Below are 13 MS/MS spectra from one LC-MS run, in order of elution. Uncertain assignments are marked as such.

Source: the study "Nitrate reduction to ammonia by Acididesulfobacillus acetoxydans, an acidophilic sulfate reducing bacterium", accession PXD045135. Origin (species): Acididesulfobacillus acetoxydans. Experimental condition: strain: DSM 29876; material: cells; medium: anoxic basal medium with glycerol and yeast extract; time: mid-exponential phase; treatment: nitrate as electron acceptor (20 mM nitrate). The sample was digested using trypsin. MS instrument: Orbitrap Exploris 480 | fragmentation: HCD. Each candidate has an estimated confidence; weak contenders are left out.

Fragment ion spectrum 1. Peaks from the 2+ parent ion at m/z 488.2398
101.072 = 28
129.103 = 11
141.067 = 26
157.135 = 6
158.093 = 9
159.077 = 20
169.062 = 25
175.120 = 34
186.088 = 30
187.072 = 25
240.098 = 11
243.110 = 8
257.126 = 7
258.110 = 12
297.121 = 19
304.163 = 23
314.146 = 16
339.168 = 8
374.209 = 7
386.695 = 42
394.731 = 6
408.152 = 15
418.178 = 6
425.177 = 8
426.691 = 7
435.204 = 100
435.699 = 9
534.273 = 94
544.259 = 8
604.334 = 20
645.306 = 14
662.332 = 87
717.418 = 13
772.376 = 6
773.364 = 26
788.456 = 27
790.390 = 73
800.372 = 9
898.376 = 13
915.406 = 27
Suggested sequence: ANQQVMER
Match confidence: 0.99
Share of listed intensity explained: 70%; Measured neutral mass: 974.465 Da; Order taken from the database: A1-N2
Assignments: y1 (175.120) | y2 (304.163) | y3 (435.204) | y4 (534.273) | y5 (662.332) | y6 (790.390) | b2 (186.088) | b3 (314.146) | y3-NH3 (418.178) | y5-NH3 (645.306) | y6-H2O (772.376) | y6-NH3 (773.364) | y6-H2O(2+) (386.695) | b2-NH3 (169.062) | b3-NH3 (297.121) | b4-NH3 (425.177) | a2 (158.093) | int NQ (243.110) | int QQ (257.126) | imm(Q) (101.072)

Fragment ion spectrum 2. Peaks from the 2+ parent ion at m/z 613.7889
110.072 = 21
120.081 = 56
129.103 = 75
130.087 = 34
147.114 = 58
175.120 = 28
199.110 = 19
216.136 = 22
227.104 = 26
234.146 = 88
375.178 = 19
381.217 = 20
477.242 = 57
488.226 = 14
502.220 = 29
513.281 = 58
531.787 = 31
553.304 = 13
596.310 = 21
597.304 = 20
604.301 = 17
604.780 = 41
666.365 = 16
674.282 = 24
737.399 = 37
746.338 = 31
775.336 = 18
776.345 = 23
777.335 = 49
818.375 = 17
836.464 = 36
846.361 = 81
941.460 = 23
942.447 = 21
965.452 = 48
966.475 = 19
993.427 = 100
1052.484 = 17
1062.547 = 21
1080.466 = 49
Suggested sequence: GTDERDTAFSK
Match confidence: 0.98
Share of listed intensity explained: 54%; Measured neutral mass: 1225.563 Da; Order taken from the database: G1-D3, E4-D6
Assignments: y1 (147.114) | y2 (234.146) | y3 (381.217) | y5 (553.304) | y8(2+) (477.242) | b6 (674.282) | b7 (775.336) | b8 (846.361) | b9 (993.427) | b10 (1080.466) | y1-H2O (129.103) | y1-NH3 (130.087) | y2-H2O (216.136) | a8 (818.375) | parent-H2O(2+) (604.780) | imm(F) (120.081)

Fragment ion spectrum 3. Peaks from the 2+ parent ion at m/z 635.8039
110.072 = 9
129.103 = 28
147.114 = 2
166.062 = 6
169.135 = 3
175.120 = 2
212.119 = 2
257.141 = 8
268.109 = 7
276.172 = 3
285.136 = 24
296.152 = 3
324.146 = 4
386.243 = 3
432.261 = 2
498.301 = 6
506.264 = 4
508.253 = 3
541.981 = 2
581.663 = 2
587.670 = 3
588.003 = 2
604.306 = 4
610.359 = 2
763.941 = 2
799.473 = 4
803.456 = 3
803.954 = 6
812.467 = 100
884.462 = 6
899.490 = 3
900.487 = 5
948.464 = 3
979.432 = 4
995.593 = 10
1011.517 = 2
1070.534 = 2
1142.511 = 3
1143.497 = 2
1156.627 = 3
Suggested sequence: KYAAMEAEMAR
Match confidence: 0.90
Share of listed intensity explained: 3%; Measured neutral mass: 1269.593 Da; Order taken from the database: A3-A10
Assignments: y1 (175.120) | y9 (979.432) | y10 (1142.511)

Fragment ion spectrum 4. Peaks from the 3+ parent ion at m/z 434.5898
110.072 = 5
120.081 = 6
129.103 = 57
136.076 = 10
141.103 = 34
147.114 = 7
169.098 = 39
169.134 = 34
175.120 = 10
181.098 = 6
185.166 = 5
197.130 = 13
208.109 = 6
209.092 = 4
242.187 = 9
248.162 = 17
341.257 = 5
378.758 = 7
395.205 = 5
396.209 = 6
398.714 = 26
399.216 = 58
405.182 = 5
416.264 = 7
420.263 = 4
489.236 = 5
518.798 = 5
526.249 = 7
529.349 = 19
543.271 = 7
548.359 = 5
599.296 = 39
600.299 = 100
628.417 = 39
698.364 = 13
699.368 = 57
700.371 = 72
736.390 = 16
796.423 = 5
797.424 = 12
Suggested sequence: QPVIKPLYDTK
Match confidence: 0.90
Share of listed intensity explained: 18%; Measured neutral mass: 1300.748 Da; Order taken from the database: Q1-K5, P6-L7, Y8-D9
Assignments: y1 (147.114) | y2 (248.162) | y4 (526.249) | y6 (736.390) | y1-H2O (129.103) | b2-H2O (208.109) | b2-NH3 (209.092) | b4-H2O (420.263) | b5-H2O (548.359) | b9-H2O(2+) (518.798) | imm(Y) (136.076)
Probably co-isolated: LKVLGIAR (2+), giving y1 (175.120) | b2 (242.187) | b3 (341.257) | y4 (416.264) | y5 (529.349) | y6 (628.417)

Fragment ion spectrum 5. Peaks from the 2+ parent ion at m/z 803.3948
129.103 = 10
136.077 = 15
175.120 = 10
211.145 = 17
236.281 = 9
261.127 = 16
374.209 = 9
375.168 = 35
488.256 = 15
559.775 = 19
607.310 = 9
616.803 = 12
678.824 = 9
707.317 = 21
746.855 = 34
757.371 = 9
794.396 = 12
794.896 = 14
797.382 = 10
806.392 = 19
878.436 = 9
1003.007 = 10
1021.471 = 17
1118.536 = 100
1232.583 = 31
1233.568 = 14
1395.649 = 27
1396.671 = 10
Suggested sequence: IPYNPSQVNAMSER
Match confidence: 0.99
Share of listed intensity explained: 81%; Measured neutral mass: 1604.775 Da; Order taken from the database: S6-Q7, N9-E13
Assignments: y1 (175.120) | y6 (707.317) | y7 (806.392) | y9 (1021.471) | y10 (1118.536) | y10(2+) (559.775) | y11 (1232.583) | y11(2+) (616.803) | y12 (1395.649) | y13(2+) (746.855) | b2 (211.145) | b3 (374.209) | b4 (488.256) | parent-H2O(2+) (794.396) | parent-NH3(2+) (794.896) | int PY (261.127) | int PYN (375.168) | imm(Y) (136.077)

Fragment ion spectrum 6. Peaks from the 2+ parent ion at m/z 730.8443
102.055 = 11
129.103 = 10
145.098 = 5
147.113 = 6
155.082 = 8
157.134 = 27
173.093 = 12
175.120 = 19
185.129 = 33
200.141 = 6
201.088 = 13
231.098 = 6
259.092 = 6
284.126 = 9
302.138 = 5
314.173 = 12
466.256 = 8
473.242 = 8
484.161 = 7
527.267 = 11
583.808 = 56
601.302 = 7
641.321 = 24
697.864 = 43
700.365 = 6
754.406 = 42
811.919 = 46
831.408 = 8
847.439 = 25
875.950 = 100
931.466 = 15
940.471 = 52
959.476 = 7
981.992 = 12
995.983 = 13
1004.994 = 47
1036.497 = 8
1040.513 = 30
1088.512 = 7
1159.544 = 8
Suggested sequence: ATEAEQMVQYYK
Match confidence: 0.90
Share of listed intensity explained: 15%; Measured neutral mass: 1459.674 Da; Order taken from the database: A1-T2
Assignments: y1 (147.113) | y3 (473.242) | y4 (601.302) | y5 (700.365) | y6 (831.408) | y7 (959.476) | y8 (1088.512) | y9 (1159.544) | b2 (173.093) | b3 (302.138) | y1-H2O (129.103) | b2-H2O (155.082) | b3-H2O (284.126) | a2 (145.098) | imm(E) (102.055)

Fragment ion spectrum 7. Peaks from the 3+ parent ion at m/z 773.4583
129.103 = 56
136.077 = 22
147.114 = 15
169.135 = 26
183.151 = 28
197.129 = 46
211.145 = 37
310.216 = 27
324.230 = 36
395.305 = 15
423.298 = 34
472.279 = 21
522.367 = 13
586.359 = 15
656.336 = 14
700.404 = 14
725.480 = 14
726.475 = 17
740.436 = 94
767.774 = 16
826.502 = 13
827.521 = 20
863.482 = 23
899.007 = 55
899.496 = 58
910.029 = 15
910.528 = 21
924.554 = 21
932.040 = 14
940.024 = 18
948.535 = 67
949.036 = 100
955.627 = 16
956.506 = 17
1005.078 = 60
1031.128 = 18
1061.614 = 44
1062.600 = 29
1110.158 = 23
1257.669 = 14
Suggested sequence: VPIIVAINKIDKENANPDKVK
Match confidence: 0.90
Share of listed intensity explained: 73%; Measured neutral mass: 2317.353 Da; Order taken from the database: I7-A15, P17-V20
Assignments: y1 (147.114) | y5 (586.359) | y6 (700.404) | y15(2+) (863.482) | y16(2+) (899.007) | y17(2+) (948.535) | y18(2+) (1005.078) | y19(2+) (1061.614) | y20(2+) (1110.158) | y20(3+) (740.436) | b2 (197.129) | b3 (310.216) | b4 (423.298) | b5 (522.367) | y1-H2O (129.103) | y4-NH3 (472.279) | y17-NH3(2+) (940.024) | a2 (169.135) | a4 (395.305) | parent-NH3(3+) (767.774) | int PI-CO (183.151) | int PI (211.145) | int PII (324.230) | y17(2+) iso1 (949.036)

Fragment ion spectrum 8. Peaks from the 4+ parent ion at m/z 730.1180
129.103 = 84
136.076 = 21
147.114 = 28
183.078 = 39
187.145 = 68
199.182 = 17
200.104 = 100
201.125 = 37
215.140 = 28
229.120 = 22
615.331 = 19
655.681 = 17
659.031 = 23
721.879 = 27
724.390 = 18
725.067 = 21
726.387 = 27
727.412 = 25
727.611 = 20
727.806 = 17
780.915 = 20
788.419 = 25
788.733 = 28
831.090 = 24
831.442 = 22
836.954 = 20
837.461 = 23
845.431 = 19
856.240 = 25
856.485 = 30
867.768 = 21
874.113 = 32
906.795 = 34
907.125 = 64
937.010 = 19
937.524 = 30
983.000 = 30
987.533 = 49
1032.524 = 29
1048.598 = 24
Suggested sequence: AQVEQDALTSAKDAKFQSYMDALMKK
Match confidence: 0.60
Measured neutral mass: 2916.443 Da
Assignments: y1 (147.114) | y13(2+) (780.915) | y24(3+) (906.795) | b2 (200.104) | y1-H2O (129.103) | b2-NH3 (183.078) | b19-H2O(2+) (1032.524) | imm(Y) (136.076) | y24(3+) iso1 (907.125)

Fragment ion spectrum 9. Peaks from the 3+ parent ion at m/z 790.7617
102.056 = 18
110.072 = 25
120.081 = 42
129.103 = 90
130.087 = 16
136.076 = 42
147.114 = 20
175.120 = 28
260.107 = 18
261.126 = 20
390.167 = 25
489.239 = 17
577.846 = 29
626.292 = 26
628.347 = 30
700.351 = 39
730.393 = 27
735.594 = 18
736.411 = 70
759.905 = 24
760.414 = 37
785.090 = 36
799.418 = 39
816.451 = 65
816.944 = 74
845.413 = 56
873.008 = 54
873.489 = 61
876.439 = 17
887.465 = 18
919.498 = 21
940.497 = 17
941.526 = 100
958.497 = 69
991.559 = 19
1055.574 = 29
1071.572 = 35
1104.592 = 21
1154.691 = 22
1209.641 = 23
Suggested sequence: YPEVHIISGLSNVSFGLPERR
Match confidence: 0.90
Share of listed intensity explained: 42%; Measured neutral mass: 2369.263 Da; Order taken from the database: S8-R20
Assignments: y1 (175.120) | y14(2+) (759.905) | y15(2+) (816.451) | y17(2+) (941.526) | y19(2+) (1055.574) | y20(3+) (736.411) | b2 (261.126) | b3 (390.167) | b4 (489.239) | b5 (626.292) | parent-NH3(3+) (785.090) | imm(E) (102.056) | imm(H) (110.072) | imm(F) (120.081) | imm(Y) (136.076) | y14(2+) iso1 (760.414)

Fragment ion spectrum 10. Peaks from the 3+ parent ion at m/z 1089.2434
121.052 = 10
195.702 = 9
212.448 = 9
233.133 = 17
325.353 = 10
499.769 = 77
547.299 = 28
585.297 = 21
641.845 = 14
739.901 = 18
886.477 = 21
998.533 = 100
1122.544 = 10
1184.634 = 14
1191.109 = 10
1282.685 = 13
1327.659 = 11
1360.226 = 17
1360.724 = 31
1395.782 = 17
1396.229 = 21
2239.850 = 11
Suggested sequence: M[Oxidation]ISKAPEIPADIITLDLEDSVPPAEKETAR
Match confidence: 0.60
Measured neutral mass: 3264.708 Da
Assignments: y9 (998.533) | y9(2+) (499.769) | y11 (1184.634) | y25(2+) (1360.226) | b5 (547.299) | b8 (886.477) | b11(2+) (585.297) | b12 (1282.685) | b12(2+) (641.845) | b13 (1395.782) | b14-H2O(2+) (739.901) | a2 (233.133) | y25(2+) iso1 (1360.724)

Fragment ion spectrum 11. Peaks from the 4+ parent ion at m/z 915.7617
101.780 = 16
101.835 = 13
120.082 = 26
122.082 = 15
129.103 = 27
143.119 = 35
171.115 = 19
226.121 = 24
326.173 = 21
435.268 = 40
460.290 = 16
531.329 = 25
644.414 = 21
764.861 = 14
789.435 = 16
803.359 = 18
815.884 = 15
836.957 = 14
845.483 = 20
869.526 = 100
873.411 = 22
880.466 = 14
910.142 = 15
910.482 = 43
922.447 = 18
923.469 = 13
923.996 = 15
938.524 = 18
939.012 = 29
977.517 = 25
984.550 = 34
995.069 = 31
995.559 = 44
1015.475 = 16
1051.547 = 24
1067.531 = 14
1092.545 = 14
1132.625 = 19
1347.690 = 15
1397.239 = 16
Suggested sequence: GIEPDVQVKLPKGENATVLPLDTNFDPQLATALR
Match confidence: 0.60
Measured neutral mass: 3659.018 Da
Assignments: y4 (460.290) | y5 (531.329) | y6 (644.414) | y8 (869.526) | y8(2+) (435.268) | y9 (984.550) | b2 (171.115) | b18(2+) (938.524) | b19(2+) (995.069) | b17-NH3(2+) (880.466) | a2 (143.119) | int PQ (226.121) | int PLD (326.173) | imm(F) (120.082)

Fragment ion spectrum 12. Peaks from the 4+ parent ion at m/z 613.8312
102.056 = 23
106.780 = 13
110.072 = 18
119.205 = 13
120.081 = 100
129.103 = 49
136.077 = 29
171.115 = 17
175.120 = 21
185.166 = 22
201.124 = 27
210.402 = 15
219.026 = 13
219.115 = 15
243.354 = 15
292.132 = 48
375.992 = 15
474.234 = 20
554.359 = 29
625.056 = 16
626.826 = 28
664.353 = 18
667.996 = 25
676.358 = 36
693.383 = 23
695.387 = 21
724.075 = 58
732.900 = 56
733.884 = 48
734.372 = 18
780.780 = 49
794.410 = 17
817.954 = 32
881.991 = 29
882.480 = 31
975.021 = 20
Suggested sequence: SGFVIGEGAGILVLEAAEHAEARR
Match confidence: 0.90
Share of listed intensity explained: 40%; Measured neutral mass: 2451.296 Da; Order taken from the database: S1-F3, V4-I5, G6-E7, G8-A9, G10-I11, L14-R23
Assignments: y1 (175.120) | y11(2+) (626.826) | y12(2+) (676.358) | y13(2+) (732.900) | y15(2+) (817.954) | y17(2+) (881.991) | y19(2+) (975.021) | b3 (292.132) | imm(E) (102.056) | imm(H) (110.072) | imm(F) (120.081)

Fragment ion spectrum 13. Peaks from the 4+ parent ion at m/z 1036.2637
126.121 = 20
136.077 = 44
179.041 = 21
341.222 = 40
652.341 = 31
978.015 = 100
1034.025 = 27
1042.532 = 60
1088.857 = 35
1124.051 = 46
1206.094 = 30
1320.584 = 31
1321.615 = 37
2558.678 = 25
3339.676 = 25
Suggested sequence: LLNIFYNPDLADIDDYYEPWTYDYKALTQSPEKK
Match confidence: 0.60
Measured neutral mass: 4141.026 Da
Assignments: y16(2+) (978.015) | y16(3+) (652.341) | y17(2+) (1042.532) | y27(3+) (1088.857) | b3 (341.222) | y17-NH3(2+) (1034.025) | imm(Y) (136.077)